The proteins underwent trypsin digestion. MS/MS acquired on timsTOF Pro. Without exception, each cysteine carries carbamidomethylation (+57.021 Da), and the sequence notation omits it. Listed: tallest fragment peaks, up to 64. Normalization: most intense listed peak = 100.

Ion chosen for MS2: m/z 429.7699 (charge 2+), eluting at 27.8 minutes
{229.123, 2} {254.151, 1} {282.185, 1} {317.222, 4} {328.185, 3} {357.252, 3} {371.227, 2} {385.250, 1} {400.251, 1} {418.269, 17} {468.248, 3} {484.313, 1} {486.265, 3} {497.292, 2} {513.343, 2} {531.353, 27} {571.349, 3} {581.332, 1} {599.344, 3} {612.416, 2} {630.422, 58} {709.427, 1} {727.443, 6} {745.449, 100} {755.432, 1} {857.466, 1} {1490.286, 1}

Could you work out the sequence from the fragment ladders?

With m/z 429.7699 and charge 2+, the precursor has a neutral mass of 857.525 Da.

y series read C-terminus first; origin at water plus a proton (19.018):
y? 317.222: +298.204 = a stretch of undetermined residues
y? 418.269: +101.047 = T
y? 531.353: +113.084 = L/I
y? 630.422: +99.069 = V
y? 745.449: +115.027 = D
MH+ exceeds the last y ion by 113.08, corresponding to L/I

b-ion ladder, read starting at the N-terminus, from a single proton (1.007):
b? 328.185: +327.178 = a stretch of undetermined residues
b? 599.344: +271.159 = a stretch of undetermined residues
(MH+ - H2O) less the final b ion: 241.18 = a gap that could be K + L/I

The complement of y 317.222 lies 57.03 from b 599.344: G

That gives LDVLTG{241.18}; these steps do not settle the rest. Read L as L or I.

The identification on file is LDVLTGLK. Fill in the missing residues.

241.18 = LK (calculated 241.179)
Calculated mass 857.522 Da; observed 857.525 Da.

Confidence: firm
Identified fragments: 317.222 [y3], 328.185 [b3], 385.250 [internal LTGL], 418.269 [y4], 513.343 [y5-18], 531.353 [y5], 571.349 [a6], 581.332 [b6-18], 599.344 [b6], 612.416 [y6-18], 630.422 [y6], 727.443 [y7-18], 745.449 [y7]